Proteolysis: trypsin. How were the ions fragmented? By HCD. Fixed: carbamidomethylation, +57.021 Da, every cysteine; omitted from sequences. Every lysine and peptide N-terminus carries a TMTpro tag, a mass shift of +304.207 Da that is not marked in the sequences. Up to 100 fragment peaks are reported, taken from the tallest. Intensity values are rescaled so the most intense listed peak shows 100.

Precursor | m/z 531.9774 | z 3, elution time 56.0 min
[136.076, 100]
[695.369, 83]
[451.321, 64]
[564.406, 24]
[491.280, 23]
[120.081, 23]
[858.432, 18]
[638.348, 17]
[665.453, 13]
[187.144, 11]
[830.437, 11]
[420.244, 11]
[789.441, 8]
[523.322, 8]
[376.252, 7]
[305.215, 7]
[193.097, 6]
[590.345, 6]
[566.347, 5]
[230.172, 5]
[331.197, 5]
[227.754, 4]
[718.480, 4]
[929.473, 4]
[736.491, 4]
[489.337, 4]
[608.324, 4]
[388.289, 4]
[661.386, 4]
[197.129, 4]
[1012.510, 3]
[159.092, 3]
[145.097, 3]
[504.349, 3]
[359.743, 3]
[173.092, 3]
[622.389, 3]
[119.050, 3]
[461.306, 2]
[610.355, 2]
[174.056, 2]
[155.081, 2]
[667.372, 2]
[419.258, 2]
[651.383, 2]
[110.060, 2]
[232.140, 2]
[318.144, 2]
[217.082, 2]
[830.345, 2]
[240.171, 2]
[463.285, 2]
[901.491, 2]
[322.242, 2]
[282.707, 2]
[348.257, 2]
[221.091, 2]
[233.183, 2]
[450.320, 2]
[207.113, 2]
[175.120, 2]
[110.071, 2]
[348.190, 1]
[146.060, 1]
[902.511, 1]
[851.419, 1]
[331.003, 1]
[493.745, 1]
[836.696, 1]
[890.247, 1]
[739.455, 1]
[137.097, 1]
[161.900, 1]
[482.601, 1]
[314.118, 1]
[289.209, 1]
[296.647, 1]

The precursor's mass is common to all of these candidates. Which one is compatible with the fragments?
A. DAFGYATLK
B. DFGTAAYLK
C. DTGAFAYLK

Select A (DAFGYATLK). b and y ions that find a matching peak: 11 for A, 4 for B and 4 for C.

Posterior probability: 99%
Peak annotations: 451.321 -> y1 +K; 564.406 -> y2 +L; 282.707 -> y2++; 665.453 -> y3 +T; 736.491 -> y4 +A; 420.244 -> b1 +D; 491.280 -> b2 +A; 638.348 -> b3 +F; 695.369 -> b4 +G; 858.432 -> b5 +Y; 929.473 -> b6 +A; 718.480 -> y4-H2O; 359.743 -> y4-H2O++; 1012.510 -> b7-H2O; 463.285 -> a2; 610.355 -> a3; 667.372 -> a4; 830.437 -> a5; 145.097 -> internal-AT-CO; 155.081 -> internal-AT-H2O; 173.092 -> internal-AT; 193.097 -> internal-GY-CO; 221.091 -> internal-GY; 120.081 -> Imm-F; 136.076 -> Imm-Y; 305.215 -> cleaved tag